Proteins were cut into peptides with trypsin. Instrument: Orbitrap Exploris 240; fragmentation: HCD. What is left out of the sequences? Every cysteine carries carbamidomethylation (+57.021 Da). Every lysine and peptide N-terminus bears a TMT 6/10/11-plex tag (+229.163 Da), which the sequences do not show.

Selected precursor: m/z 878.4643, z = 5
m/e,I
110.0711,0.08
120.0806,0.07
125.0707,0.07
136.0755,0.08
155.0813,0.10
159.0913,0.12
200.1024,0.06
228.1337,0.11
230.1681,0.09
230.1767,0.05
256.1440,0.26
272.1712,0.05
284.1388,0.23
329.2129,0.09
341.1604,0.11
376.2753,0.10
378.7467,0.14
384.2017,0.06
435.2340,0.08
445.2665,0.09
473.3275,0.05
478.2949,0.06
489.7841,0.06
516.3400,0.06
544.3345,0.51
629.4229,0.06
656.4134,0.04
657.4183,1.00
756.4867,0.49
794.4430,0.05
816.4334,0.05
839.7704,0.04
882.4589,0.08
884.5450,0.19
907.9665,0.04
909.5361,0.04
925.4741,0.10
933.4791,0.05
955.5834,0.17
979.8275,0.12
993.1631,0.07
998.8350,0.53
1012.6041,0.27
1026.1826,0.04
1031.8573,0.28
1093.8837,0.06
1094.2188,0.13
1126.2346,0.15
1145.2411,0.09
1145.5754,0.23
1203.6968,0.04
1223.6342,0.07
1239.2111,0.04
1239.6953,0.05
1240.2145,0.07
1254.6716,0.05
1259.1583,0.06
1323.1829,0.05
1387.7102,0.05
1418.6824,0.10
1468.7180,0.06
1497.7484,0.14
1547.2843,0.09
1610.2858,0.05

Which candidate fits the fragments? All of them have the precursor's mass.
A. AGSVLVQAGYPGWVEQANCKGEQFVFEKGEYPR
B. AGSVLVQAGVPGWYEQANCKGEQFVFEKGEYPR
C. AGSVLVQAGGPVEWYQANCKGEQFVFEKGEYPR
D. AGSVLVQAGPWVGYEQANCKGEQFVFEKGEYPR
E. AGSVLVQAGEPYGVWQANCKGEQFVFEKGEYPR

D; AGSVLVQAGPWVGYEQANCKGEQFVFEKGEYPR. How many b and y ions match? 21 for A, 22 for B, 21 for C, 27 for D and 19 for E.

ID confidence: 99%
Fragment annotation: y_2 +PR at 272.1712; y_3 +Y at 435.2340; y_6 2+ +KGE at 489.7841; y_8 +FE at 1254.6716; y_13 2+ at 907.9665; y_16 2+ +NCK at 1223.6342; y_17 2+ +A at 1259.1583; y_17 3+ at 839.7704; y_18 2+ +Q at 1323.1829; y_18 3+ at 882.4589; y_19 2+ +E at 1387.7102; y_19 3+ at 925.4741; y_20 3+ +Y at 979.8275; y_21 2+ +G at 1497.7484; y_21 3+ at 998.8350; y_22 2+ +V at 1547.2843; y_22 3+ at 1031.8573; y_23 3+ +W at 1093.8837; y_24 3+ +P at 1126.2346; y_25 3+ +G at 1145.2411; b_3 +AGS at 445.2665; b_4 +V at 544.3345; b_5 +L at 657.4183; b_6 +V at 756.4867; b_7 +Q at 884.5450; b_8 +A at 955.5834; b_9 +G at 1012.6041; a_5 at 629.4229; int GP at 155.0813; int QA at 200.1024; int VQ at 228.1337; int PW-CO at 256.1440; int PW at 284.1388; int GPW at 341.1604; imm F at 120.0806; imm Y at 136.0755; imm W at 159.0913; y_23 3+ 13C at 1094.2188; y_25 3+ 13C at 1145.5754